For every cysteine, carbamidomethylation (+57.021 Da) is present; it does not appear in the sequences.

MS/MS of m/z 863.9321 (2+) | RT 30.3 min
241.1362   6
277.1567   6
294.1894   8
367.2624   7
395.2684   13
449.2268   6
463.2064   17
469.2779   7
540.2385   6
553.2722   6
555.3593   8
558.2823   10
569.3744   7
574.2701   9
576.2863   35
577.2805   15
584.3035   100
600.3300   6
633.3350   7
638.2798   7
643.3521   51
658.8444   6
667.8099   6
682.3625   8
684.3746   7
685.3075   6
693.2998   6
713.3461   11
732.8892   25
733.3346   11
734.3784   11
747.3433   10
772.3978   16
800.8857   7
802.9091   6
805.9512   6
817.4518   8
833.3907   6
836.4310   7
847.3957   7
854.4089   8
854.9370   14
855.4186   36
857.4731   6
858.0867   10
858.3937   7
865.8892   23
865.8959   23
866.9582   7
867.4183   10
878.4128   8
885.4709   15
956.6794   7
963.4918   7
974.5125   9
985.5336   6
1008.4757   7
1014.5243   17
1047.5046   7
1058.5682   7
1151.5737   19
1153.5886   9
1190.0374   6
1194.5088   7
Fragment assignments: 643.3521 is y7 | 855.4186 is precursor-NH3 2+ | 576.2863 is b5 | 732.8892 is y14 2+ | 1151.5737 is y11 | 1014.5243 is y10 | 463.2064 is b4 | 772.3978 is y8 | 885.4709 is y9 | 854.9370 is precursor-H2O 2+ | 713.3461 is b6 | 558.2823 is b5-H2O | 682.3625 is y13 2+
Possible identities:
1) MMTVIHELEPSGVGAR	0.99
Modified residues: none
Elemental formula: C73H123N21O23S2
Monoisotopic mass: 1725.8542 Da
Precursor error: -2.6 ppm
Matched intensity: 35%
Bonds covered: 8 of 15
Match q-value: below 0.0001
Neutral mass: 1725.850 Da

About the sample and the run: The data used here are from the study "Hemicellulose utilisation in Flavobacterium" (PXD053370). Sample species: Flavobacterium sp. F52. Experimental condition: strain: DSM2064 (UW101); material: whole cells; medium: minimal A medium with xyloglucan. Proteins were proteolysed with trypsin. Note that the instrument was Orbitrap Fusion.